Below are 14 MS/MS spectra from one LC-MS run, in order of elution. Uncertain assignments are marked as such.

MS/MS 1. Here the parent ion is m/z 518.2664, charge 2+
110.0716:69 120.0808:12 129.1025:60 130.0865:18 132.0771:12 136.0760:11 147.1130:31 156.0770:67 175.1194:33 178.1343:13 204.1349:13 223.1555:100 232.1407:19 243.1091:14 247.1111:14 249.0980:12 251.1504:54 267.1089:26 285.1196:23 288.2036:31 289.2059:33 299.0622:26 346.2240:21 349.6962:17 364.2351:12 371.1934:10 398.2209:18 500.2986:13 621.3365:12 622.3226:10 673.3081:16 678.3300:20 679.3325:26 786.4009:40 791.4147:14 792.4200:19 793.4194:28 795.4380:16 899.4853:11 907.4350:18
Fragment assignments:
147.11 → y1 +K
622.32 → y6
907.44 → y9 +GPM
129.10 → y1-H2O
130.09 → y1-NH3
120.08 → imm. F
Candidates, best first:
#1 KGPMEGAAFK [90%]
Elemental formula: C46H74N12O13S | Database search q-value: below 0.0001 | Stretches of unproven order: G2-M4, E5-F9

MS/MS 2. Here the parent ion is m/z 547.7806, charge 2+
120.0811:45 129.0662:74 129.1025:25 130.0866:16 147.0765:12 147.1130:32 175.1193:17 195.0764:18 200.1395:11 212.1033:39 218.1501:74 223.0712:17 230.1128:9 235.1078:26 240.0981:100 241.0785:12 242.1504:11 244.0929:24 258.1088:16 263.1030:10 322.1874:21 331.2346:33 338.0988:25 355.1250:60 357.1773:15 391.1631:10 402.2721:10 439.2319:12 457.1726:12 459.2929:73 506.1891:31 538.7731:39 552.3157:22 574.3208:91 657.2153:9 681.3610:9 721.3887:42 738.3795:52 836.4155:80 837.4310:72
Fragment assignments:
175.12 → y1 +R
439.23 → y3 +YT
552.32 → y4 +L
681.36 → y5 +E
738.38 → y6 +G
258.11 → b2 +QE
357.18 → b3 +V
240.10 → b2-H2O
230.11 → a2
538.77 → prec-H2O(2+)
Candidates, best first:
#1 QEVGELYTR [99%]
Elemental formula: C47H75N13O17 | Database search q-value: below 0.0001 | Stretches of unproven order: Q1-E2, Y7-T8
Probable second peptide in the scan: EQDFDGAIAK (2+), giving y1 147.11, y2 218.15, y3 331.23, y4 402.27, y5 459.29, y6 574.32, y7 721.39, y8 836.42

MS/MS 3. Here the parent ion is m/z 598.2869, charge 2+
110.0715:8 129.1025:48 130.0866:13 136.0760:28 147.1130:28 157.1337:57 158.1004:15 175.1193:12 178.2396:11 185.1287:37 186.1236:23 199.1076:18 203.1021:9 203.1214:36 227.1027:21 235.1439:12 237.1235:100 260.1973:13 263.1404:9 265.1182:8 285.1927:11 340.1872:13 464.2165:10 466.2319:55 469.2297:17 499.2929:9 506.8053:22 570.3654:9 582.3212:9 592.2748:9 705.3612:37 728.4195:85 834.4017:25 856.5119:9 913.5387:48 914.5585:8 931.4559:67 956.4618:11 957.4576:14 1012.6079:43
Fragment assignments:
147.11 → y1 +K
464.22 → y4 +EGM
592.27 → y5 +Q
705.36 → y6 +L
834.40 → y7 +E
931.46 → y8 +P
466.23 → y8(2+)
265.12 → b2 +TY
129.10 → y1-H2O
130.09 → y1-NH3
237.12 → a2
340.19 → int(PEL)
136.08 → imm. Y
Candidates, best first:
#1 TYPELQEGMK [99%]
Elemental formula: C52H82N12O18S | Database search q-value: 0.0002 | Stretches of unproven order: T1-Y2, E7-M9

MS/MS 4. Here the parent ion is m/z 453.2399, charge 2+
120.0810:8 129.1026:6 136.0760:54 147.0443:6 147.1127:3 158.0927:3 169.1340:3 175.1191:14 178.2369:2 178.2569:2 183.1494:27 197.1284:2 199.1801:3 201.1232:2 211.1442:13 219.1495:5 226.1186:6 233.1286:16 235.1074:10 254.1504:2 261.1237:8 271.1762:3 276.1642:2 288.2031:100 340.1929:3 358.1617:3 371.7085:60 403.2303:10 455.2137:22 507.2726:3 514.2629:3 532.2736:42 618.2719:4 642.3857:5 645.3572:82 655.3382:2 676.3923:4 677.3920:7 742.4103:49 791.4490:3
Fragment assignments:
175.12 → y1 +R
288.20 → y2 +I
403.23 → y3 +D
532.27 → y4 +E
645.36 → y5 +L
742.41 → y6 +P
371.71 → y6(2+)
261.12 → b2 +YP
618.27 → b5 +LED
158.09 → y1-NH3
271.18 → y2-NH3
514.26 → y4-H2O
233.13 → a2
183.15 → int(PL-CO)
211.14 → int(PL)
358.16 → int(LED)
455.21 → int(PLED)
136.08 → imm. Y
Candidates, best first:
#1 YPLEDIR [99%]
Elemental formula: C41H64N10O13 | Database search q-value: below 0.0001 | Stretches of unproven order: none

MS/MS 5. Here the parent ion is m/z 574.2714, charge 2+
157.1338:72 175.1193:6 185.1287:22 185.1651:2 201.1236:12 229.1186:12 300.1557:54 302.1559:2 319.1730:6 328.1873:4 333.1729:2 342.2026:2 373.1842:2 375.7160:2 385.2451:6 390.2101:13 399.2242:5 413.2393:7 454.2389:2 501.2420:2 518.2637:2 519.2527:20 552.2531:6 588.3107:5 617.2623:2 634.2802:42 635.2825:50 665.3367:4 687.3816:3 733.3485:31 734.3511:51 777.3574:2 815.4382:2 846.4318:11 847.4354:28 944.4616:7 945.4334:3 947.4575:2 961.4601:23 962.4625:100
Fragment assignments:
175.12 → y1 +R
777.36 → y7
947.46 → y9 +GL
Candidates, best first:
#1 AEGLAEAMEAR [70%]
#2 AEGLAAEMEAR [20%]
The peaks leave doubt about the order of one residue pair.
Probable second peptide in the scan: AIDLVDEAGSR (2+), giving b2 185.13, b3 300.16, y3 319.17, y4 390.21, b4 413.24, y5 519.25, y6 634.28, y7 733.35, y8 846.43, y9 961.46

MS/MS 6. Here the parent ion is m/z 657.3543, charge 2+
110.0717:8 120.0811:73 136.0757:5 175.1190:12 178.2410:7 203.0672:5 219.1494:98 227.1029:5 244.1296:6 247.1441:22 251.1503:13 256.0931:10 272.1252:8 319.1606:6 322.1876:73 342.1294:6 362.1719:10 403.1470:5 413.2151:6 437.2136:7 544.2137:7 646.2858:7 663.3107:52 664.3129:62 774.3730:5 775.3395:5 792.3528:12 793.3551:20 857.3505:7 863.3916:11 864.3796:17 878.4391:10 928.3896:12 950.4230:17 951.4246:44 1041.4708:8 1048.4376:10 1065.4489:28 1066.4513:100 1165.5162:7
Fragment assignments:
319.16 → y3 +DGK
Candidates, best first:
#1 NQGEVQIIIDGK [60%]
Probable second peptide in the scan: FVDSAEPEDFR (2+), giving y1 175.12, b2 247.14, y2 322.19, b3 362.17, y3 437.21, y5 663.31, y6 792.35, y7 863.39, y8 950.42, y9 1065.45

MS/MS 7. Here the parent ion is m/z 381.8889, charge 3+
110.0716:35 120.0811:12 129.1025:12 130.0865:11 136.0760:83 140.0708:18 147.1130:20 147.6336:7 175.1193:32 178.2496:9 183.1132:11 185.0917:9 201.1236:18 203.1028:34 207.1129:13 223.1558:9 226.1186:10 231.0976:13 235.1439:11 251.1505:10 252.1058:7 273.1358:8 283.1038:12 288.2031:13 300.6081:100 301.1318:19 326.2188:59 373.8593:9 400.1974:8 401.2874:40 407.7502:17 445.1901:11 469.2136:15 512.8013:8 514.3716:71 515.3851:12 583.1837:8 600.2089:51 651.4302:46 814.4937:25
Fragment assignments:
175.12 → y1 +R
288.20 → y2 +L
401.29 → y3 +L
514.37 → y4 +L
651.43 → y5 +H
326.22 → y5(2+)
814.49 → y6 +Y
407.75 → y6(2+)
231.10 → b2 +TE
512.80 → y8-H2O(2+)
203.10 → a2
223.16 → int(HL-CO)
251.15 → int(HL)
273.14 → int(YH-CO)
301.13 → int(YH)
400.20 → int(VYH)
110.07 → imm. H
136.08 → imm. Y
Candidates, best first:
#1 TEVYHLLLR [99%]
Elemental formula: C53H86N14O14 | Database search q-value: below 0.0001 | Stretches of unproven order: T1-E2

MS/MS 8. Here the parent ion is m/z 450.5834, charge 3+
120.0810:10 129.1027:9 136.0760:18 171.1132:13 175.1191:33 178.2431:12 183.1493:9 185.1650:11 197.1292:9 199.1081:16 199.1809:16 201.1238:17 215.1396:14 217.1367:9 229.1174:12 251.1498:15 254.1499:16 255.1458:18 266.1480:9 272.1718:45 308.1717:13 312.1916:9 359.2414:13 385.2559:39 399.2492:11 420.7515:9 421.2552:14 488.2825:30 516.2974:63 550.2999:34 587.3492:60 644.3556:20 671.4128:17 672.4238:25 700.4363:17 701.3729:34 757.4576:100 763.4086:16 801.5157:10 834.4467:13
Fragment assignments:
175.12 → y1 +R
272.17 → y2 +P
385.26 → y3 +I
516.30 → y4 +M
644.36 → y6 +GA
701.37 → y7 +G
251.15 → b2 +LH
308.17 → b3 +G
421.26 → b4 +L
550.30 → b5 +E
763.41 → b8 +VGG
834.45 → b9 +A
255.15 → y2-NH3
171.11 → int(GL)
201.12 → int(EV-CO)
229.12 → int(EV)
Candidates, best first:
#1 LHGLEVGGAMIPR [99%]
Elemental formula: C59H100N18O16S | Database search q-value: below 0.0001 | Stretches of unproven order: L1-H2

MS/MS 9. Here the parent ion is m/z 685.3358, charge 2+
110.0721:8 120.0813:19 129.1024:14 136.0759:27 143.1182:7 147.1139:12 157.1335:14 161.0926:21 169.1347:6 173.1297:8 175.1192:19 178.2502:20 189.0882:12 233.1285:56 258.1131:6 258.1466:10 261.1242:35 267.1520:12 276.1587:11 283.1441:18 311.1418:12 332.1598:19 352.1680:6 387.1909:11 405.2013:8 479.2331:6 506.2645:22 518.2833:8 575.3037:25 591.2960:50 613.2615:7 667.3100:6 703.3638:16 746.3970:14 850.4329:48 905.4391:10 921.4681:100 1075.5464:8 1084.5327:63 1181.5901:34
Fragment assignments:
147.11 → y1 +K
276.16 → y2 +E
405.20 → y3 +E
518.28 → y4 +L
575.30 → y5 +G
703.36 → y6 +Q
850.43 → y7 +F
921.47 → y8 +A
1084.53 → y9 +Y
1181.59 → y10 +P
591.30 → y10(2+)
189.09 → b2 +TS
667.31 → b6
129.10 → y1-H2O
387.19 → y3-H2O
161.09 → a2
258.15 → a3
233.13 → int(PY-CO)
261.12 → int(PY)
332.16 → int(PYA)
479.23 → int(PYAF)
120.08 → imm. F
136.08 → imm. Y
Candidates, best first:
#1 TSPYAFQGLEEK [99%]
Elemental formula: C62H92N14O21 | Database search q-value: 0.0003 | Stretches of unproven order: T1-S2

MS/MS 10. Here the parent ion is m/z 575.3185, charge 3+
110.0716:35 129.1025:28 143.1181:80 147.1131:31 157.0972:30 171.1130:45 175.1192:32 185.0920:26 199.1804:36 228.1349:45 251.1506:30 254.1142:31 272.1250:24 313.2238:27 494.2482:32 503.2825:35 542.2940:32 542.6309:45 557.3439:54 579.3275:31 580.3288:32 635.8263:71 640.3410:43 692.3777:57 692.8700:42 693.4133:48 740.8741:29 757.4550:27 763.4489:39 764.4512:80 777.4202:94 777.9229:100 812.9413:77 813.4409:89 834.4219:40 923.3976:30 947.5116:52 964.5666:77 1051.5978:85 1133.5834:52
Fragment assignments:
147.11 → y1 +K
503.28 → y5
640.34 → y6 +H
834.42 → y8 +GH
947.51 → y9 +L
1133.58 → y10 +W
635.83 → y11(2+) +H
777.42 → y14(2+) +GIL
812.94 → y15(2+) +A
542.29 → y15(3+)
171.11 → b2 +VA
228.13 → b3 +G
129.10 → y1-H2O
143.12 → a2
494.25 → int(HWLG)
110.07 → imm. H
542.63 → y15(3+) 13C
777.92 → y14(2+) 13C
813.44 → y15(2+) 13C
Candidates, best first:
#1 VAGILHWLGHHGGLEK [99%]
Elemental formula: C80H122N24O19 | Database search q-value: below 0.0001 | Stretches of unproven order: G9-H10, G12-E15

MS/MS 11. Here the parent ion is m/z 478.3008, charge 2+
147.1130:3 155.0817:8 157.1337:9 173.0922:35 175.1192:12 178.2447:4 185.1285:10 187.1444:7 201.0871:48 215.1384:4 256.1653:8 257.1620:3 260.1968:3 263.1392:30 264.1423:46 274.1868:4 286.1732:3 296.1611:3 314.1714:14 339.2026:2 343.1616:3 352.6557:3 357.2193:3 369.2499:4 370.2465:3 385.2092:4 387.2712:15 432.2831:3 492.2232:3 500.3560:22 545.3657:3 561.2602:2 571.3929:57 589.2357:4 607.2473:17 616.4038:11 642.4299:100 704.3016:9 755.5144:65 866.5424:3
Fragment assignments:
175.12 → y1 +R
274.19 → y2 +V
387.27 → y3 +L
500.36 → y4 +I
571.39 → y5 +A
642.43 → y6 +A
755.51 → y7 +I
201.09 → b2 +AE
314.17 → b3 +I
385.21 → b4 +A
257.16 → y2-NH3
370.25 → y3-NH3
866.54 → y8-H2O
296.16 → b3-H2O
173.09 → a2
286.17 → a3
157.13 → int(IA-CO)
185.13 → int(IA)
256.17 → int(IAA)
369.25 → int(IAAI)
Candidates, best first:
#1 AEIAAILVR [99%]
Elemental formula: C43H78N12O12 | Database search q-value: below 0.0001 | Taxon: Moorella thermoacetica | Stretches of unproven order: A1-E2
Probable second peptide in the scan: GRYDDPIAIATLK (3+), giving y1 147.11, y2 260.20, y4 432.28, b4 492.22, y5 545.37, b5 607.25, y6 616.40, b6 704.30

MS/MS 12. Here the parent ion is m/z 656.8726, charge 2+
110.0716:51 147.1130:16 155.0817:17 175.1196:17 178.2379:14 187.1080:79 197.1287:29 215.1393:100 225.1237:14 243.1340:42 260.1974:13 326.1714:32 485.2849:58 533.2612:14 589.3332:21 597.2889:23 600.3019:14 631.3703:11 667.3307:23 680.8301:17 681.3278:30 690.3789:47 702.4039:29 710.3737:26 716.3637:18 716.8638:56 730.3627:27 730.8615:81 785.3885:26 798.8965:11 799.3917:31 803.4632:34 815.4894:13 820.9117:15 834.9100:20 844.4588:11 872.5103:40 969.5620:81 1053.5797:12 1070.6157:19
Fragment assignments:
147.11 → y1 +K
260.20 → y2 +L
631.37 → y5 +EEI
702.40 → y6 +A
815.49 → y7 +L
872.51 → y8 +G
969.56 → y9 +P
485.28 → y9(2+)
1070.62 → y10 +T
243.13 → b2 +EI
1053.58 → y10-NH3
225.12 → b2-H2O
326.17 → b3-H2O
215.14 → a2
597.29 → int(PGLAEE)
Candidates, best first:
#1 EITPGLAEEILK [99%]
Elemental formula: C59H101N13O20 | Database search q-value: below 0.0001 | Stretches of unproven order: E1-I2, E8-I10

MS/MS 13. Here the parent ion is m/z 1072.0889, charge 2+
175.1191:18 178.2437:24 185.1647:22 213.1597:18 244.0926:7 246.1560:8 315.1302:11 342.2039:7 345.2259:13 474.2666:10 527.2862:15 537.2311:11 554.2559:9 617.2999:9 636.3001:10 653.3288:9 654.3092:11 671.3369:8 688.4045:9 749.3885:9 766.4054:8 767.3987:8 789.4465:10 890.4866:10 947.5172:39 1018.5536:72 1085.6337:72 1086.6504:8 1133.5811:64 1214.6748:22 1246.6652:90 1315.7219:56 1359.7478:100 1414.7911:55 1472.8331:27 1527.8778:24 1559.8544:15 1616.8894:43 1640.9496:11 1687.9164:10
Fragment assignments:
175.12 → y1 +R
246.16 → y2 +A
345.23 → y3 +V
474.27 → y4 +E
688.40 → y6 +TL
789.45 → y7 +T
890.49 → y8 +T
947.52 → y9 +G
1018.55 → y10 +A
1133.58 → y11 +D
1246.67 → y12 +L
1359.75 → y13 +I
1472.83 → y14 +I
1559.85 → y15 +S
1616.89 → y16 +G
1687.92 → y17 +A
213.16 → b2 +LV
342.20 → b3 +E
527.29 → b5 +NA
671.34 → b7 +GS
653.33 → b7-H2O
654.31 → b7-NH3
766.41 → b8-H2O
767.40 → b8-NH3
185.16 → a2
244.09 → int(EN)
315.13 → int(ENA)
Candidates, best first:
#1 LVENAGSIILDAGTTTLEVAR [99%]
Elemental formula: C92H159N25O33 | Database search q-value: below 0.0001 | Stretches of unproven order: L1-V2, T16-L17

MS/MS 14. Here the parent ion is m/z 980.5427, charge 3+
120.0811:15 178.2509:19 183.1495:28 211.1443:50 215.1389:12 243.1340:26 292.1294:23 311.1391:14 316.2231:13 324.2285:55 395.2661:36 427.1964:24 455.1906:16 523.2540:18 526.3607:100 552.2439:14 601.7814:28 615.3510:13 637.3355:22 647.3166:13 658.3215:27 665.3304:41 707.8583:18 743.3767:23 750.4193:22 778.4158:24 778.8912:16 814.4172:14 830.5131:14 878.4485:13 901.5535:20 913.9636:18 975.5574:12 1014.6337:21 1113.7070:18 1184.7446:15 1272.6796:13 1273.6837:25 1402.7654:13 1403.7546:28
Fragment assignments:
830.51 → y7
901.55 → y8 +A
1014.63 → y9 +L
1113.71 → y10 +V
1184.74 → y11 +A
601.78 → b13(2+)
658.32 → b14(2+) +I
707.86 → b15(2+) +V
743.38 → b16(2+) +A
778.89 → b17(2+) +A
814.42 → b18(2+) +A
878.45 → b19(2+) +Q
913.96 → b20(2+) +A
Candidates, best first:
#1 TSHGASPHLGADAIVAAAQAVLALQTIISR [90%]
Elemental formula: C128H215N39O40 | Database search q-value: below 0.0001 | Stretches of unproven order: T1-A13, L24-R30

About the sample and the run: Species: Moorella thermoacetica ATCC 39073. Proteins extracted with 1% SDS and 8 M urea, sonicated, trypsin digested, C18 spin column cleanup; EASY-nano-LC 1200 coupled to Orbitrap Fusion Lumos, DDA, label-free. The sample: strain: ATCC 39073. Protease: trypsin. Instrument and fragmentation method: Orbitrap Fusion Lumos, HCD.